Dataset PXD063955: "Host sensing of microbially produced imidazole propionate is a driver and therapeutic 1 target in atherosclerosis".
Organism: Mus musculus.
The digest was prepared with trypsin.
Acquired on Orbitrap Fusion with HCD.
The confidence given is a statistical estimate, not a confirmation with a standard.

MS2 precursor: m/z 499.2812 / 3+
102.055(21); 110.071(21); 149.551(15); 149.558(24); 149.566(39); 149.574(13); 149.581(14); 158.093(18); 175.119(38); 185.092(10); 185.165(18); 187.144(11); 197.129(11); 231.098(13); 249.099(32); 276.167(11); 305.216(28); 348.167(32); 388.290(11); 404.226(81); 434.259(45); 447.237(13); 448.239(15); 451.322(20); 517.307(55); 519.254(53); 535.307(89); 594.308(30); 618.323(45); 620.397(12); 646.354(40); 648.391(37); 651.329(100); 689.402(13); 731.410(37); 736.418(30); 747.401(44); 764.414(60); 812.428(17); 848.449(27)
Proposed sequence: (tmtpro)-ETLTTELQTR
How sure: 0.99
Lower-ranked matches: none close
Modifications: a TMTpro tag on the N-terminus | Formula: C57[13C]7H111N15[15N]2O23 | Cleavages seen: 9 of 9 | Protein: Polycomb protein Suz12 (Suz12, Q80U70) | Position in protein: 406-415
Fragment annotation:
102.055(21) E immonium; 110.071(21) n/a; 149.551(15) n/a; 149.558(24) n/a; 149.566(39) n/a; 149.574(13) n/a; 149.581(14) n/a; 158.093(18) y1-NH3; 175.119(38) y1; 185.092(10) n/a; 185.165(18) n/a; 187.144(11) n/a; 197.129(11) n/a; 231.098(13) n/a; 249.099(32) n/a; 276.167(11) y2; 305.216(28) whole tag; 348.167(32) n/a; 388.290(11) n/a; 404.226(81) y3; 434.259(45) b1; 447.237(13) n/a; 448.239(15) n/a; 451.322(20) n/a; 517.307(55) y4; 519.254(53) n/a; 535.307(89) b2; 594.308(30) n/a; 618.323(45) n/a; 620.397(12) a3; 646.354(40) y5; 648.391(37) b3; 651.329(100) n/a; 689.402(13) n/a; 731.410(37) n/a; 736.418(30) n/a; 747.401(44) y6; 764.414(60) n/a; 812.428(17) n/a; 848.449(27) y7